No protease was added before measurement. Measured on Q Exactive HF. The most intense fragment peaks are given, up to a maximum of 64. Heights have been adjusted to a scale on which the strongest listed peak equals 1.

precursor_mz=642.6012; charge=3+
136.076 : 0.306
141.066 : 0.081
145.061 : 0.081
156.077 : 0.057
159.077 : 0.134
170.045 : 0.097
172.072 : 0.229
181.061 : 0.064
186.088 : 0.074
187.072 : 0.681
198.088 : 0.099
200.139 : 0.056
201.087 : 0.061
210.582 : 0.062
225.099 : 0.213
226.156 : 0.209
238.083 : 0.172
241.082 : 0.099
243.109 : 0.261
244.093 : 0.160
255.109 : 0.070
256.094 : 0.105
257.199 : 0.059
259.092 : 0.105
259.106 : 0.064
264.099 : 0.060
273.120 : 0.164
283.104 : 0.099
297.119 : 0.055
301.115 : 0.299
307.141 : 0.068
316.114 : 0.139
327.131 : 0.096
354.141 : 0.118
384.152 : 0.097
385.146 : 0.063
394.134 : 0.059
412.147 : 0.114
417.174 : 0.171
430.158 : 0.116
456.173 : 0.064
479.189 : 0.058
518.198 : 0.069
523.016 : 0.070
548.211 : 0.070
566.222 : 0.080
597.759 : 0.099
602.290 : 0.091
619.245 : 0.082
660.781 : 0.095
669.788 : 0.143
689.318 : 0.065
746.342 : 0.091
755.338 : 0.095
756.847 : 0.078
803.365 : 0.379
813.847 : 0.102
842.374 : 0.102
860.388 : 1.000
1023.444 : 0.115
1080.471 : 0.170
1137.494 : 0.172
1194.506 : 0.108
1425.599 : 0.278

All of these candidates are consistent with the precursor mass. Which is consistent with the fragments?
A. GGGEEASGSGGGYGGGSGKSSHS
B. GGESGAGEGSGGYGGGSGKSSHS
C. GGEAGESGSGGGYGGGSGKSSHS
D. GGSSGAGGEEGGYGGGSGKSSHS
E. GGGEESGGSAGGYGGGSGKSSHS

Answer: A (GGGEEASGSGGGYGGGSGKSSHS). Series b and y, matched ions: 17 for A, 11 for B, 15 for C, 10 for D and 13 for E.

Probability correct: 0.99
Fragment assignments:
immonium Y 136.076
AS-H2O internal 141.066
SG internal 145.061
AS internal 159.077
b3 172.072
GE internal 187.072
EA internal 201.087
y2-H2O 225.099
EE-H2O internal 241.082
y2 243.109
GGE internal 244.093
EE internal 259.092
GSGG internal 259.106
a4 273.120
b4-H2O 283.104
b4 301.115
GEE internal 316.114
b5-H2O 412.147
y4 417.174
b5 430.158
y14^2+ 597.759
y6 602.290
y16-H2O^2+ 660.781
y16^2+ 669.788
y7 689.318
y8 746.342
y9 803.365
y10-H2O 842.374
y10 860.388
y11 1023.444
y12 1080.471
y13 1137.494
y14 1194.506
y17 1425.599